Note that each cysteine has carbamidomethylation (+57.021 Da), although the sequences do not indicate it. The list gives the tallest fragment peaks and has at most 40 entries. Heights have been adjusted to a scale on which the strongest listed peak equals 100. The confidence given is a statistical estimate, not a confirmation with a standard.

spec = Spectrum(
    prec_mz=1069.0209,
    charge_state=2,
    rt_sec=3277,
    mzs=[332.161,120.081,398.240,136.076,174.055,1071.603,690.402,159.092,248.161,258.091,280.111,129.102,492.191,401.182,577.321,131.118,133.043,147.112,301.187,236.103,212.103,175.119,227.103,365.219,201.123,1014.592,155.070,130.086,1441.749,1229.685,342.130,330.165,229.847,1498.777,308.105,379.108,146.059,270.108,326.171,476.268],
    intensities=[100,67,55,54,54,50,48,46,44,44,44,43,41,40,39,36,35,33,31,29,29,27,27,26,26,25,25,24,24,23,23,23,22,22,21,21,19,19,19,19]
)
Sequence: IW(diox)CFGPDGTGPNILTDITK [90%]
Modifications: dioxidation on W2
Chemical formula: C95H145N23O31S
Calculated mass: 2136.0198 Da
Intensity explained: 60%
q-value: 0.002
Residues whose order the peaks leave open: I1-W2, P6-D7, G8-T9, P11-I13, D16-I17
Fragment assignments:
| m/z | ion |
|---|---|
| 120.081 | Imm-F |
| 129.102 | y(1)-H2O |
| 130.086 | y(1)-NH3 |
| 133.043 | Imm-C(cam) |
| 147.112 | y(1) |
| 159.092 | Imm-W |
| 212.103 | int(PN) |
| 248.161 | y(2) |
| 270.108 | int(GPD) |
| 280.111 | int(CF-CO) |
| 308.105 | int(CF) |
| 330.165 | int(LTD) |
| 332.161 | b(2) |
| 379.108 | int(W(diox)C) |
| 476.268 | y(4) |
| 492.191 | b(3) |
| 577.321 | y(5) |
| 690.402 | y(6) |
| 1014.592 | y(9) |
| 1071.603 | y(10) |
| 1229.685 | y(12) |
| 1441.749 | y(14) |
| 1498.777 | y(15) |

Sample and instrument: Organism of origin: Homo sapiens. Recorded for this sample: strain: MDA-MB-468; material: cell lysate; extract: anti-Flag immunopurification, on-bead digest. The digest was prepared with trypsin. These are HCD spectra acquired on Q Exactive Plus.